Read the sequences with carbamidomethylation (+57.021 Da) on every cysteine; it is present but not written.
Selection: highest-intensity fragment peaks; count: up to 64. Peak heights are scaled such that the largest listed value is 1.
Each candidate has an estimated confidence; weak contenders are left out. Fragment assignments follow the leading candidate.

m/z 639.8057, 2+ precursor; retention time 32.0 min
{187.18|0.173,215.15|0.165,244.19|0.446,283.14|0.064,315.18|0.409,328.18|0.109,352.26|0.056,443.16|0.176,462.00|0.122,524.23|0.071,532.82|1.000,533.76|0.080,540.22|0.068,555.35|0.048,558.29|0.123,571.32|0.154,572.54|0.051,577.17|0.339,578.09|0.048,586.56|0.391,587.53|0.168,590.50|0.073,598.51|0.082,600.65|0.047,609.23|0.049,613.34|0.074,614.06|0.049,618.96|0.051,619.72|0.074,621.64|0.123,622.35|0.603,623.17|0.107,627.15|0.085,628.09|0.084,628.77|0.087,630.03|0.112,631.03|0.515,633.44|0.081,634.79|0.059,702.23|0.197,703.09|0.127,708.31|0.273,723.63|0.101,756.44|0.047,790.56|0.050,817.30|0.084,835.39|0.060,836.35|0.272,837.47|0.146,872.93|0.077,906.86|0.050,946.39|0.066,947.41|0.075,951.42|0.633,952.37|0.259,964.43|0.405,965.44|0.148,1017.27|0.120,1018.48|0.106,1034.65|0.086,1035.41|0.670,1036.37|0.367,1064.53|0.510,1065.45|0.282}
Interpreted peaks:
mz,ion
244.19,y2
315.18,y3
577.17,y5
708.31,y6
836.35,y7
951.42,y8
1064.53,y9
532.82,y9(2+)
215.15,b2
328.18,b3
443.16,b4
571.32,b5
702.23,b6
817.30,b7
964.43,b8
1035.41,b9
946.39,b8-18
947.41,b8-17
187.18,a2
631.03,parent-18(2+)
578.09,y5 M+1
837.47,y7 M+1
952.37,y8 M+1
965.44,b8 M+1
1036.37,b9 M+1
1065.45,y9 M+1
Possible peptides:
#1 DVLDQMDFAPK (99%)
Elemental formula: C56H87N13O19S
Theoretical neutral mass: 1277.5962 Da

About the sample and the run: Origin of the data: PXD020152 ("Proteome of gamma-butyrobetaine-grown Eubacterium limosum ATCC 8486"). Sample species: Eubacterium limosum. Sample details: strain: ATCC 8486; genome: CP019962.1; material: cells; treatment: gamma-butyrobetaine as growth substrate; dose: 50 mM; medium: defined anaerobic low salt medium. The proteins had been digested by trypsin. MS/MS acquired on Orbitrap Fusion. Fragments were measured at unit resolution, so match them within 0.5 m/z.